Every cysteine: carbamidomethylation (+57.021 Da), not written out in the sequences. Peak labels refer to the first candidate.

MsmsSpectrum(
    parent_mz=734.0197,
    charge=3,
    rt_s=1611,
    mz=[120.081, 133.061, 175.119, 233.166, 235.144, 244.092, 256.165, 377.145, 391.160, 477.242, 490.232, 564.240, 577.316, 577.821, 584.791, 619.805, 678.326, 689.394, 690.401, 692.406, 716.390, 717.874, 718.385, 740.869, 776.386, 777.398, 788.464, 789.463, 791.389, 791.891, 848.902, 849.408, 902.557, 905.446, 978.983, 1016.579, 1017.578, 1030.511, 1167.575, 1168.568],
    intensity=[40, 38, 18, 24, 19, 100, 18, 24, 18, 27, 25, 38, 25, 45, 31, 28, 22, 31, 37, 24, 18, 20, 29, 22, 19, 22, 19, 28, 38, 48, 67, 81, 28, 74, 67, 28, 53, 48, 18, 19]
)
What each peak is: 175.119 [y1], 1030.511 [y9], 1167.575 [y10], 619.805 [y11(2+)], 740.869 [y13(2+)], 791.389 [y14(2+)], 848.902 [y15(2+)], 905.446 [y16(2+)], 978.983 [y17(2+)], 244.092 [b2], 391.160 [b3], 120.081 [imm. F], 791.891 [y14(2+) M+1], 849.408 [y15(2+) M+1], 1168.568 [y10 M+1]
Interpretation: DQFLDTLQ[Deamidated]AHGHDVNSFVR
Reliability: 0.99
PTMs: deamidation on Q8
Mass error: +1.3 ppm
Share of listed intensity explained: 50%
Bonds covered: 9 of 18
From protein: Condensin complex subunit 1 (NCAPD2, Q15021)
Protein positions: 363-381
Organism: Homo sapiens
Residues the ladder does not order: D1-Q2, L7-Q8, G11-V18

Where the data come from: The sample was obtained from Homo sapiens. Conditions of this sample: run type: fraction series; strain: HEK293; material: cells; fraction: 12. Proteins were digested with trypsin. Fragmentation | HCD.